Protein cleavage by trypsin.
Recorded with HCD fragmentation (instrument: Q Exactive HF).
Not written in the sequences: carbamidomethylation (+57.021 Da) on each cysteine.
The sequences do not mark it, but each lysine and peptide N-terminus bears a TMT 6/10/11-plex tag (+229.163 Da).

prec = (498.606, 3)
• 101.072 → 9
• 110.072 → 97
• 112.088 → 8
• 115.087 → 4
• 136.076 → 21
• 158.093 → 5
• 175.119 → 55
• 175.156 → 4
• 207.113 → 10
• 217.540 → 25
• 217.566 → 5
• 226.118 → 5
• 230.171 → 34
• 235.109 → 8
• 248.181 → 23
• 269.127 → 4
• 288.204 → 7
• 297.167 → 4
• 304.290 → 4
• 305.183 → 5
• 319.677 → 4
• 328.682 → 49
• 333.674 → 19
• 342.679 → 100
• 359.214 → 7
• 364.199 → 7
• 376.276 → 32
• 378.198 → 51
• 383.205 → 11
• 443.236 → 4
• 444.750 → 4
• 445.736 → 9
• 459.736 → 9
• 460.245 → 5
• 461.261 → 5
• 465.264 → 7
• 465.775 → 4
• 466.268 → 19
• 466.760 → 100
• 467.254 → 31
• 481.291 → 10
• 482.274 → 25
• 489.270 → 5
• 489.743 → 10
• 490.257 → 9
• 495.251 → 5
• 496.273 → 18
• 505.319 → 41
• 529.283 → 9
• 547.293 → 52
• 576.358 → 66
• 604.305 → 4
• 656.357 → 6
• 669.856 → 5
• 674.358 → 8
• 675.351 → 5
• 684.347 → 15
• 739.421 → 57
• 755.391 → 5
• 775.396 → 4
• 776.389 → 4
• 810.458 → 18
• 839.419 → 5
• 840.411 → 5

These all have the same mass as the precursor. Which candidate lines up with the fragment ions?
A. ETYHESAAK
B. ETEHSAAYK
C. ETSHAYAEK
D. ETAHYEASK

Option C.

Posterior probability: 99%
Marked peaks:
376.276,y1 +K
505.319,y2 +E
576.358,y3 +A
739.421,y4 +Y
810.458,y5 +A
359.214,b1 +E
547.293,b3 +TS
684.347,b4 +H
342.679,b4++
755.391,b5 +A
378.198,b5++
459.736,b6++ +Y
495.251,b7++ +A
529.283,b3-H2O
333.674,b4-H2O++
656.357,a4
207.113,internal-AY-CO
235.109,internal-AY
110.072,immonium H
136.076,immonium Y
230.171,tag ion